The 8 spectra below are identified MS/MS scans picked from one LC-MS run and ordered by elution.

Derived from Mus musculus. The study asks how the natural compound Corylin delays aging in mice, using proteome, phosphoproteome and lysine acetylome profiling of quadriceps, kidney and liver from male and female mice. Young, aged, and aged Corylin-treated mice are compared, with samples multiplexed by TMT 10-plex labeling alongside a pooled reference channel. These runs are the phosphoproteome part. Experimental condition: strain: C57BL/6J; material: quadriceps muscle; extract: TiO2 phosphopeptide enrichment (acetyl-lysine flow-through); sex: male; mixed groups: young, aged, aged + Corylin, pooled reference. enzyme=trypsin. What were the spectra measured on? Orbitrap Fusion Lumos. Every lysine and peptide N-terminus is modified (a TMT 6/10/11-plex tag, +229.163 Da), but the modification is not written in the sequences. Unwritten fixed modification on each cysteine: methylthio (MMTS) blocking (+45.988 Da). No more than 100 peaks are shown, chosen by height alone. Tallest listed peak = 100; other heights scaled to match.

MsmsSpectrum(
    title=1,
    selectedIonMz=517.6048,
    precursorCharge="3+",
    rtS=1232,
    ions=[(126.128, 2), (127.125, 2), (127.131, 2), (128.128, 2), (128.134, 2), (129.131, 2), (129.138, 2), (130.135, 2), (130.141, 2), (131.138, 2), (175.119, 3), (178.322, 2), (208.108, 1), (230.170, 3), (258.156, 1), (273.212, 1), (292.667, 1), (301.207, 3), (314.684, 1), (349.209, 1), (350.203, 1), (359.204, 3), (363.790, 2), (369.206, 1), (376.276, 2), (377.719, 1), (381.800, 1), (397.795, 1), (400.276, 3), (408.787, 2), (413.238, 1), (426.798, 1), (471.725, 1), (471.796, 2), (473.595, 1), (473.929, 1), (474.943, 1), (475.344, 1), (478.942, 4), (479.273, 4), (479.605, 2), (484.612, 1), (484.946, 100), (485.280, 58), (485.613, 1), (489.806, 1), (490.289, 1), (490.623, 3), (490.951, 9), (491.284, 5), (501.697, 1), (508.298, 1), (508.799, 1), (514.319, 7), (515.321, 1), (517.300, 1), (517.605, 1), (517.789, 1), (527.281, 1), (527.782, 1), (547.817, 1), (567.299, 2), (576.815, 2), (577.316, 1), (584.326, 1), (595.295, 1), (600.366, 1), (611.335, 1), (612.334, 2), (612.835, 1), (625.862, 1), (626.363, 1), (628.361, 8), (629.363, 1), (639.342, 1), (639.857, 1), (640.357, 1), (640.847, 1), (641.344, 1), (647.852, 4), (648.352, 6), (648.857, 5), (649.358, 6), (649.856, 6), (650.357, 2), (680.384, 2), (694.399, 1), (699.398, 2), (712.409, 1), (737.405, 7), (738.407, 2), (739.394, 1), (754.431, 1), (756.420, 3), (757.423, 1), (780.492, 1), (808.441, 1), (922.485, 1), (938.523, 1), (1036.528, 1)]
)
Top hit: AVNNAGIS[Phospho]RPSR
Posterior probability: 0.98
Lower-ranked matches: nothing close
Precursor error: -0.2 ppm
Source protein: Myomesin 2 (Myom2, Q14BI5)
Peak annotations:
- reporter, 126.128
- reporter, 127.125
- reporter, 127.131
- reporter, 128.128
- reporter, 128.134
- reporter, 129.131
- reporter, 129.138
- reporter, 130.135
- reporter, 130.141
- reporter, 131.138
- y1, 175.119
- tag ion, 230.170
- y4^2, 258.156
- a1, 273.212
- y5-H3PO4^2, 292.667
- b1, 301.207
- y6-H3PO4^2, 349.209
- y3, 359.204
- y7-H3PO4^2, 377.719
- b2, 400.276
- y8-H3PO4^2, 413.238
- parent-H3PO4^3, 484.946
- parent-H3PO4^3 isotope, 485.280
- parent-H3PO4^3 2nd isotope, 485.613
- b3, 514.319
- b3 isotope, 515.321
- parent^3, 517.605
- y10-H3PO4^2, 527.281
- y10-H3PO4^2 isotope, 527.782
- b9-H3PO4^2, 547.817
- y11-H3PO4^2, 576.815
- y11-H3PO4^2 isotope, 577.316
- y5-H3PO4, 584.326
- a4, 600.366
- b4-NH3, 611.335
- b4, 628.361
- b4 isotope, 629.363
- b11-H3PO4^2, 639.857
- b11-H3PO4^2 isotope, 640.357
- b5, 699.398
- b6-NH3, 739.394
- y7-H3PO4, 754.431
- b6, 756.420
- b6 isotope, 757.423
- b8-H3PO4, 938.523

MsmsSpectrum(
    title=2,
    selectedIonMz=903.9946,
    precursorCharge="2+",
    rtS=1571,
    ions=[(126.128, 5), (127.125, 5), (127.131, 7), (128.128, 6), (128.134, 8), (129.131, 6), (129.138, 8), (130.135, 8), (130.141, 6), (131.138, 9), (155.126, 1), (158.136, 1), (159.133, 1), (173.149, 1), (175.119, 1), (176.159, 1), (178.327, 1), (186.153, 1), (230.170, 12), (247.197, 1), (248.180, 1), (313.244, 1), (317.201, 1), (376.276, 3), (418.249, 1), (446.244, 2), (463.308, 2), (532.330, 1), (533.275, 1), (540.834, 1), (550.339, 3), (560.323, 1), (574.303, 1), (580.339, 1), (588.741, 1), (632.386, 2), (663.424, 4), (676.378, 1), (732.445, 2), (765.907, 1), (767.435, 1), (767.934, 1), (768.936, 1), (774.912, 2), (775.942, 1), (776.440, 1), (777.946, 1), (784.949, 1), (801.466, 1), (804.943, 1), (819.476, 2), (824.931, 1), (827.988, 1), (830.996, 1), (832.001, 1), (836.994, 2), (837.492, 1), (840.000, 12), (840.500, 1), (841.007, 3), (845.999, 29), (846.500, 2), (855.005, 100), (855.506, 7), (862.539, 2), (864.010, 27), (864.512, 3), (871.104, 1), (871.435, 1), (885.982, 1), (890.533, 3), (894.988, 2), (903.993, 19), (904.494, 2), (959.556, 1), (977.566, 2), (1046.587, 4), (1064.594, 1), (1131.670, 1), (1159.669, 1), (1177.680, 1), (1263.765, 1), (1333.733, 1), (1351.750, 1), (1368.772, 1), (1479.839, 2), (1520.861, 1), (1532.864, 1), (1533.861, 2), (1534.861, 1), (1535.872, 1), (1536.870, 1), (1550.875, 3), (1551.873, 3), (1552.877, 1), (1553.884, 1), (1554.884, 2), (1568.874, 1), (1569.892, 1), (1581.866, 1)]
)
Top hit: SESKSS[Phospho]ISSK
Posterior probability: 0.98
Lower-ranked matches: nothing close
Precursor error: +0.1 ppm
Source protein: Junctophilin-1 (Jph1, Q9ET80)
Peak annotations:
- reporter, 126.128
- reporter, 127.125
- reporter, 127.131
- reporter, 128.128
- reporter, 128.134
- reporter, 129.131
- reporter, 129.138
- reporter, 130.135
- reporter, 130.141
- reporter, 131.138
- tag ion, 230.170
- b1, 317.201
- y1, 376.276
- a2, 418.249
- b2, 446.244
- y2, 463.308
- y3-H2O, 532.330
- b3, 533.275
- y3, 550.339
- b7-H3PO4^2, 580.339
- y8-H3PO4^2, 632.386
- y4, 663.424
- y5-H3PO4, 732.445
- y6-H3PO4, 819.476
- parent-H3PO4^2, 855.005
- parent-H3PO4^2 isotope, 855.506
- a4, 862.539
- b4, 890.533
- parent-H2O^2, 894.988
- parent^2, 903.993
- parent^2 isotope, 904.494
- b5-H2O, 959.556
- b5, 977.566
- b6-H3PO4, 1046.587
- b7-H3PO4, 1159.669
- y8-H3PO4, 1263.765
- b9-H3PO4, 1333.733

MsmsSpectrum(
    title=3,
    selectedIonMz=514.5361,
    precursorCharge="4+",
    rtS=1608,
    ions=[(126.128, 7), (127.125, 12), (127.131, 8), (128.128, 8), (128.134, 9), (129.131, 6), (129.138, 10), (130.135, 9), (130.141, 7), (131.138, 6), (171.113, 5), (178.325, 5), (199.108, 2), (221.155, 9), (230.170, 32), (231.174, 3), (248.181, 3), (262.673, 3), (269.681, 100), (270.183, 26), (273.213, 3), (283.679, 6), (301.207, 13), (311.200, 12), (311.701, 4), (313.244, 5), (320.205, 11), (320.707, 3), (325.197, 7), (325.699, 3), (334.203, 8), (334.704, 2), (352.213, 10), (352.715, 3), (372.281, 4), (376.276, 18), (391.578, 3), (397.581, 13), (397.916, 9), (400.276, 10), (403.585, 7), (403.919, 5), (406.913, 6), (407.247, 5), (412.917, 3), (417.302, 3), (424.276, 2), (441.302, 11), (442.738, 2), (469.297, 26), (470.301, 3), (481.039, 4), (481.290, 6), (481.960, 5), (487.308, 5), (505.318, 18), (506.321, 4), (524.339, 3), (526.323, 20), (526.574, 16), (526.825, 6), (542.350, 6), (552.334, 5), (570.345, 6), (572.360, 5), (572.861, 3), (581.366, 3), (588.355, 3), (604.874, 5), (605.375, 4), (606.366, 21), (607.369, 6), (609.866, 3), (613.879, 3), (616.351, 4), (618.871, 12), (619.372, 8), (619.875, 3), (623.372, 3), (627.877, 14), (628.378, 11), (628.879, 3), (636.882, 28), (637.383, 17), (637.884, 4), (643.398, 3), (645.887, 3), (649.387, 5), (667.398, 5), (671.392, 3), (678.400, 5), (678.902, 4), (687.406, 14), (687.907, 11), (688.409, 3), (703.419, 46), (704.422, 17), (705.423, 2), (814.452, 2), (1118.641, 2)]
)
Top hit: AVS[Phospho]PTETKPTEK
Posterior probability: 0.85
Lower-ranked matches: another sequence or form, 0.15
Precursor error: -5.7 ppm
Source protein: Titin (Ttn, A2ASS6)
Peak annotations:
- reporter, 126.128
- reporter, 127.125
- reporter, 127.131
- reporter, 128.128
- reporter, 128.134
- reporter, 129.131
- reporter, 129.138
- reporter, 130.135
- reporter, 130.141
- reporter, 131.138
- tag ion, 230.170
- tag ion isotope, 231.174
- a1, 273.213
- b1, 301.207
- y4^2, 352.213
- y4^2 isotope, 352.715
- a2, 372.281
- y1, 376.276
- b2, 400.276
- b3-H3PO4, 469.297
- b3-H3PO4 isotope, 470.301
- y2-H2O, 487.308
- y2, 505.318
- y2 isotope, 506.321
- y6-H2O^2, 572.360
- y6-H2O^2 isotope, 572.861
- y6^2, 581.366
- y3-H2O, 588.355
- y3, 606.366
- y3 isotope, 607.369
- b8-H3PO4^2, 627.877
- b8-H3PO4^2 isotope, 628.378
- b8-H3PO4^2 2nd isotope, 628.879
- y7-H2O^2, 636.882
- y7-H2O^2 isotope, 637.383
- y7-H2O^2 2nd isotope, 637.884
- y7^2, 645.887
- b5-H3PO4, 667.398
- y8-H2O^2, 687.406
- y8-H2O^2 isotope, 687.907
- y8-H2O^2 2nd isotope, 688.409
- y4, 703.419
- y4 isotope, 704.422
- y4 2nd isotope, 705.423

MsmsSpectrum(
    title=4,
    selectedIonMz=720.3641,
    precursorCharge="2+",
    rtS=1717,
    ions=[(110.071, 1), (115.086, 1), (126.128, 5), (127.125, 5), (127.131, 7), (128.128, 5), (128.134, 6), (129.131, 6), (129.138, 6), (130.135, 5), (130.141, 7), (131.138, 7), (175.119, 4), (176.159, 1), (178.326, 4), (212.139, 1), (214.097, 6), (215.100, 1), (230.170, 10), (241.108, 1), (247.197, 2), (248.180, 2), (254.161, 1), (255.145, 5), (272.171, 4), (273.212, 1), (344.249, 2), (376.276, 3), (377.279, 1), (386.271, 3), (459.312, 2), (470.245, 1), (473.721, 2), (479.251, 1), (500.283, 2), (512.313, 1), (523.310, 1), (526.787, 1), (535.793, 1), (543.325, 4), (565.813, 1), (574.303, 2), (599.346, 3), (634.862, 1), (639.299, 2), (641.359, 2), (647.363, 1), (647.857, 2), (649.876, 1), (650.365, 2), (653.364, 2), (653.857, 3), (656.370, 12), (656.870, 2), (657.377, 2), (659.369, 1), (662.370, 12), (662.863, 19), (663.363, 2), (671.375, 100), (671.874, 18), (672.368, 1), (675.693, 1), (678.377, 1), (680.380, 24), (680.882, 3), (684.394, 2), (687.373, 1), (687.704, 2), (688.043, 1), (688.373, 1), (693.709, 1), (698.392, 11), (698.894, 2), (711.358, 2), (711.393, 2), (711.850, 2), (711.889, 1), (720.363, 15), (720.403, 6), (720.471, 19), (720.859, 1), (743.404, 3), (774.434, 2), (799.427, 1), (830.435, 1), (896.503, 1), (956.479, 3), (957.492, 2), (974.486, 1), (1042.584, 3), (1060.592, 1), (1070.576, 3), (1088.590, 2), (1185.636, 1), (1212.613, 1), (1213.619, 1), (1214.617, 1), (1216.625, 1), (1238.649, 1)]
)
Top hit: RGS[Phospho]SAESALPR
Posterior probability: 0.90
Lower-ranked matches: RGSS[Phospho]AESALPR, 0.10
The doubt is over which residue is modified.
Precursor error: +0.3 ppm
Source protein: Striated muscle-specific serine/threonine-protein kinase (Speg, Q62407)
Peak annotations, taking the likeliest candidate:
- reporter, 126.128
- reporter, 127.125
- reporter, 127.131
- reporter, 128.128
- reporter, 128.134
- reporter, 129.131
- reporter, 129.138
- reporter, 130.135
- reporter, 130.141
- reporter, 131.138
- y1, 175.119
- tag ion, 230.170
- y2-H2O, 254.161
- y2-NH3, 255.145
- y2, 272.171
- b1, 386.271
- b8-H3PO4^2, 479.251
- b3-H3PO4, 512.313
- b9-H3PO4^2, 535.793
- y5, 543.325
- b4-H3PO4, 599.346
- parent-H3PO4^2, 671.375
- parent-H3PO4^2 isotope, 671.874
- parent-H2O^2, 711.358
- parent-NH3^2, 711.850
- parent^2, 720.363
- parent^2 isotope, 720.859
- y7, 743.404
- b6-H3PO4, 799.427
- y8, 830.435
- y10-H3PO4, 956.479
- b9-H3PO4, 1070.576

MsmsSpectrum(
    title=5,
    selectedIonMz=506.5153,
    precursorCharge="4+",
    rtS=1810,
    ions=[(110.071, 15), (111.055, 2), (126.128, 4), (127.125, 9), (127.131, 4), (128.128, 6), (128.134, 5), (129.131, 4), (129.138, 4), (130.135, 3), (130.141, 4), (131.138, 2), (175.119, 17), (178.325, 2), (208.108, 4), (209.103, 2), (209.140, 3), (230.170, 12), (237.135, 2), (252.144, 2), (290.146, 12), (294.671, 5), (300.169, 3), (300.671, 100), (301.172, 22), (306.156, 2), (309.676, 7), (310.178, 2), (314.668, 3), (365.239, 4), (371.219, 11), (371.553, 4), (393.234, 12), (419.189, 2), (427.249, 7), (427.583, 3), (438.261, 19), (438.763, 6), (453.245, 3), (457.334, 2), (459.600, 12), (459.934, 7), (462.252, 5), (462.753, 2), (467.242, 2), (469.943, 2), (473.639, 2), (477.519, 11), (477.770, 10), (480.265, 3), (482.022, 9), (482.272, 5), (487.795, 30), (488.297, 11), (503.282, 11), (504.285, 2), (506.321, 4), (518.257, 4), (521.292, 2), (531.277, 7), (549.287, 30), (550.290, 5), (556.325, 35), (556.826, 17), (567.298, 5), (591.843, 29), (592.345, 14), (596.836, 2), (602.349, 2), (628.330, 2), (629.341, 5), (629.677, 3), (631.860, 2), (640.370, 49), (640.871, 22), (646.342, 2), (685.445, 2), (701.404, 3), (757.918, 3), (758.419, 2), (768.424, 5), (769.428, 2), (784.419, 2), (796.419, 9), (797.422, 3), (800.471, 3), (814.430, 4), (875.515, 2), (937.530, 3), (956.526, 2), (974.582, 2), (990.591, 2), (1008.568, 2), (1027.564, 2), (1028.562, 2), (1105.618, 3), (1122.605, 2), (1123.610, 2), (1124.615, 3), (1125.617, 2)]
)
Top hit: YSS[Phospho]PPAHVKVEDR
Posterior probability: 0.95
Lower-ranked matches: nothing close
Precursor error: -1.0 ppm
Source protein: Titin (Ttn, A2ASS6)
Peak annotations:
- immonium H, 110.071
- reporter, 126.128
- reporter, 127.125
- reporter, 127.131
- reporter, 128.128
- reporter, 128.134
- reporter, 129.131
- reporter, 129.138
- reporter, 130.135
- reporter, 130.141
- reporter, 131.138
- y1, 175.119
- int. AH, 209.103
- int. HV-CO, 209.140
- tag ion, 230.170
- int. HV, 237.135
- y2, 290.146
- int. PAH, 306.156
- a1, 365.239
- y7^3, 371.219
- y7^3 isotope, 371.553
- b1, 393.234
- y3, 419.189
- y9^3, 427.249
- y9^3 isotope, 427.583
- y5^2, 438.261
- y5^2 isotope, 438.763
- int. VK, 457.334
- y10^3, 459.600
- y10^3 isotope, 459.934
- b2-H2O, 462.252
- b2, 480.265
- parent-H3PO4^4, 482.022
- parent-H3PO4^4 isotope, 482.272
- y6^2, 487.795
- y6^2 isotope, 488.297
- y4, 518.257
- b3-H3PO4, 549.287
- b3-H3PO4 isotope, 550.290
- y7^2, 556.325
- y7^2 isotope, 556.826
- y8^2, 591.843
- y8^2 isotope, 592.345
- y9-NH3^2, 631.860
- y9^2, 640.370
- y9^2 isotope, 640.871
- b4-H3PO4, 646.342
- int. VKVE, 685.445
- int. KVED, 701.404
- b6-H3PO4, 814.430
- y5, 875.515
- y6, 974.582

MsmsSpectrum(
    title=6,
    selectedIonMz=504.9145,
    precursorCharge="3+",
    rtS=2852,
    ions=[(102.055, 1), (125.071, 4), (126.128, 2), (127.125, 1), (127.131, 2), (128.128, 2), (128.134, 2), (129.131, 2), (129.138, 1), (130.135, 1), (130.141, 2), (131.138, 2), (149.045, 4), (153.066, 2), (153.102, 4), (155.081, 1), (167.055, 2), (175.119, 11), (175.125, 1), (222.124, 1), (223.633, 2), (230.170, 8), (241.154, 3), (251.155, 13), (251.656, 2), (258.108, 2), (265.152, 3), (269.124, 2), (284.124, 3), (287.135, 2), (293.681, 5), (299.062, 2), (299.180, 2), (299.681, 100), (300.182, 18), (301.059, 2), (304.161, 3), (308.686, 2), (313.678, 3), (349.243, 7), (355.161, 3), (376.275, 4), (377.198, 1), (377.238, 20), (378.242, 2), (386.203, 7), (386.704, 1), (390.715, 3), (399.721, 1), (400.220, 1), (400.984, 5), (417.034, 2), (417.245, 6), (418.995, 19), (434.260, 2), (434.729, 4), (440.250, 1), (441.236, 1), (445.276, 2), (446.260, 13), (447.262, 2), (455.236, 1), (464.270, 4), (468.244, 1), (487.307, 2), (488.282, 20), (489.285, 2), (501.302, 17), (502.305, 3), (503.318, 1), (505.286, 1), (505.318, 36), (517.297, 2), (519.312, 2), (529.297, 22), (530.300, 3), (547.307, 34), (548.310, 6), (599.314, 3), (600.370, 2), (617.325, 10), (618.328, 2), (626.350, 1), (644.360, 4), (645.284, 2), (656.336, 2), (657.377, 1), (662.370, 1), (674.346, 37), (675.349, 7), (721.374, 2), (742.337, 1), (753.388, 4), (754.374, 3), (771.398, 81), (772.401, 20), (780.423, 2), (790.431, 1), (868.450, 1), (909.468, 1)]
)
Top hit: FST[Phospho]PPGEALER
Posterior probability: 0.90
Lower-ranked matches: FS[Phospho]TPPGEALER, 0.05
The doubt is over which residue is modified.
Precursor error: -0.5 ppm
Source protein: Isoform 3 of Titin (Ttn, A2ASS6-3)
Peak annotations, taking the likeliest candidate:
- immonium E, 102.055
- reporter, 126.128
- reporter, 127.125
- reporter, 127.131
- reporter, 128.128
- reporter, 128.134
- reporter, 129.131
- reporter, 129.138
- reporter, 130.135
- reporter, 130.141
- reporter, 131.138
- int. PG, 155.081
- y1, 175.119
- tag ion, 230.170
- int. GEA, 258.108
- int. PGE, 284.124
- y2-NH3, 287.135
- y2, 304.161
- a1, 349.243
- int. PGEA, 355.161
- y7-H2O^2, 377.198
- b1, 377.238
- b1 isotope, 378.242
- y7^2, 386.203
- y7^2 isotope, 386.704
- y3-NH3, 400.220
- y3, 417.245
- y8^2, 434.729
- b2-H2O, 446.260
- b2-H2O isotope, 447.262
- b2, 464.270
- int. PGEAL, 468.244
- y4, 488.282
- y4 isotope, 489.285
- b3-H3PO4, 547.307
- b3-H3PO4 isotope, 548.310
- y5-H2O, 599.314
- y5, 617.325
- y5 isotope, 618.328
- b4-H3PO4, 644.360
- b3, 645.284
- y6-H2O, 656.336
- y6, 674.346
- y6 isotope, 675.349
- b4, 742.337
- y7-H2O, 753.388
- y7-NH3, 754.374
- y7, 771.398
- y7 isotope, 772.401
- y8, 868.450

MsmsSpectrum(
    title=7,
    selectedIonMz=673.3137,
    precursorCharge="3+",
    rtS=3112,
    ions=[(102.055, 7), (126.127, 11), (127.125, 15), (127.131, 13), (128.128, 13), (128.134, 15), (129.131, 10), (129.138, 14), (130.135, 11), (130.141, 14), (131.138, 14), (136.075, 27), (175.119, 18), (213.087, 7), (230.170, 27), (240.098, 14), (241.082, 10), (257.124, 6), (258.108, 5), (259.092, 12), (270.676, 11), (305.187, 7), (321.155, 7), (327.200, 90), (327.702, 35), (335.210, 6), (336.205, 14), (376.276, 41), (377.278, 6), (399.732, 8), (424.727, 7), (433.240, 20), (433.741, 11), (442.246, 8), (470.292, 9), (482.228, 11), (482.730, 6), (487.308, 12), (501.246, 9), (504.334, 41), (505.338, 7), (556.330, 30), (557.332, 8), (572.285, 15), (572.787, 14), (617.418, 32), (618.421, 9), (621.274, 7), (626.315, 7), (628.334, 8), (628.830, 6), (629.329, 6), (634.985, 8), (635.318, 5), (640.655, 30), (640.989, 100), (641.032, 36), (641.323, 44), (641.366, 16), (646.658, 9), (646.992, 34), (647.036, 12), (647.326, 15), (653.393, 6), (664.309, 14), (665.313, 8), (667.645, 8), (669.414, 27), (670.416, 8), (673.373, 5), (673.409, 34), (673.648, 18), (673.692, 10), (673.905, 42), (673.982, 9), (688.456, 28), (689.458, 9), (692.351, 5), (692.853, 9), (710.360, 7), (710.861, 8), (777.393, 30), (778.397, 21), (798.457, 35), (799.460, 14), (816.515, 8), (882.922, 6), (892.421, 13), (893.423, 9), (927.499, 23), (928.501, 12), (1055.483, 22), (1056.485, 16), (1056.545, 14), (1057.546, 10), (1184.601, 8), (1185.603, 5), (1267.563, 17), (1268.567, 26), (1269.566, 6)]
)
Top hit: RTPS[Phospho]PDYDLYYYR
Posterior probability: 0.99
Lower-ranked matches: nothing close
Precursor error: +0.4 ppm
Source protein: Titin (Ttn, A2ASS6)
Peak annotations:
- reporter, 126.127
- reporter, 127.125
- reporter, 127.131
- reporter, 128.128
- reporter, 128.134
- reporter, 129.131
- reporter, 129.138
- reporter, 130.135
- reporter, 130.141
- reporter, 131.138
- immonium Y, 136.075
- y1, 175.119
- tag ion, 230.170
- y2-NH3, 321.155
- b4-H3PO4^2, 327.200
- b4-H3PO4^2 isotope, 327.702
- b6-H3PO4^2, 433.240
- b6-H3PO4^2 isotope, 433.741
- b2-NH3, 470.292
- b6^2, 482.228
- b6^2 isotope, 482.730
- y3, 501.246
- b8-H3PO4^2, 572.285
- b8-H3PO4^2 isotope, 572.787
- b8^2, 621.274
- parent-H3PO4^3, 640.655
- b4-H3PO4, 653.393
- y4, 664.309
- y4 isotope, 665.313
- b10-H3PO4^2, 710.360
- b10-H3PO4^2 isotope, 710.861
- y5, 777.393
- y5 isotope, 778.397
- y6, 892.421
- y6 isotope, 893.423
- y7, 1055.483
- y7 isotope, 1056.485
- y9, 1267.563
- y9 isotope, 1268.567
- y9 2nd isotope, 1269.566

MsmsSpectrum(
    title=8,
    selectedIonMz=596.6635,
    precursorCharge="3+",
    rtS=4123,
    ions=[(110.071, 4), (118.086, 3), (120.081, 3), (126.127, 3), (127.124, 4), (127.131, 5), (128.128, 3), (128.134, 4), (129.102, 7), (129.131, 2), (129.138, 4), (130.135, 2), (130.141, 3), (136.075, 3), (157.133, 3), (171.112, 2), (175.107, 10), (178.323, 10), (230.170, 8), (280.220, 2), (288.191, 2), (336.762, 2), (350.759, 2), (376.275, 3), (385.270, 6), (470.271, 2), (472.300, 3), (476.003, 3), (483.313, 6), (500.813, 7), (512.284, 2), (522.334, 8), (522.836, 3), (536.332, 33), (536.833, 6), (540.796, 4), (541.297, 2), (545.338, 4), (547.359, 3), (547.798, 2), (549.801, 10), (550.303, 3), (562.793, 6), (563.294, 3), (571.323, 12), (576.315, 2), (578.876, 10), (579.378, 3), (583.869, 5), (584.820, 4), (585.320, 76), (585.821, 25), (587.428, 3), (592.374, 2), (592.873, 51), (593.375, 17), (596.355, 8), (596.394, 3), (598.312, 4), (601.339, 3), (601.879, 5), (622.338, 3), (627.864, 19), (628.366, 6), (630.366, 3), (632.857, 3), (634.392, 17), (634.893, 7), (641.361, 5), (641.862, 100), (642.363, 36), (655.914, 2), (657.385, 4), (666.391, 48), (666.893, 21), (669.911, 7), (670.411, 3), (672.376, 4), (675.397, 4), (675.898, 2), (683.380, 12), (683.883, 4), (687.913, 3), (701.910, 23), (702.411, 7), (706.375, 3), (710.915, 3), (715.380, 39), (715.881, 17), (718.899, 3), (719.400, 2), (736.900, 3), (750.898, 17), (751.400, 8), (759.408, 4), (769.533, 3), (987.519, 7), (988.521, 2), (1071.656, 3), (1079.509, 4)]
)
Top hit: KIS[Phospho]SSGALM[Oxidation]ALGV
Posterior probability: 0.98
Lower-ranked matches: nothing close
Precursor error: +1.0 ppm
Source protein: Myosin light chain kinase 2, skeletal/cardiac muscle (Mylk2, Q8VCR8)
Peak annotations:
- y1, 118.086
- reporter, 126.127
- reporter, 127.124
- reporter, 127.131
- reporter, 128.128
- reporter, 128.134
- reporter, 129.131
- reporter, 129.138
- reporter, 130.135
- reporter, 130.141
- int. LG, 171.112
- y2, 175.107
- tag ion, 230.170
- y3, 288.191
- b2^2, 350.759
- b3-H3PO4^2, 385.270
- b5-H3PO4^2, 472.300
- b6-H3PO4^2, 500.813
- b5-H2O^2, 512.284
- b7-H3PO4^2, 536.332
- b7-H3PO4^2 isotope, 536.833
- b6-H2O^2, 540.796
- b6-H2O^2 isotope, 541.297
- b6^2, 549.801
- b6^2 isotope, 550.303
- b7-H2O^2, 576.315
- b7^2, 585.320
- b7^2 isotope, 585.821
- b1, 587.428
- b8-H3PO4^2, 592.873
- b8-H3PO4^2 isotope, 593.375
- b8-H2O^2, 632.857
- b8^2, 641.862
- b8^2 isotope, 642.363
- b9-H3PO4^2, 666.391
- b9-H3PO4^2 isotope, 666.893
- b10-H3PO4^2, 701.910
- b10-H3PO4^2 isotope, 702.411
- b9-H2O^2, 706.375
- b9^2, 715.380
- b9^2 isotope, 715.881
- b10^2, 750.898
- b10^2 isotope, 751.400
- b3-H3PO4, 769.533
- b7-H3PO4, 1071.656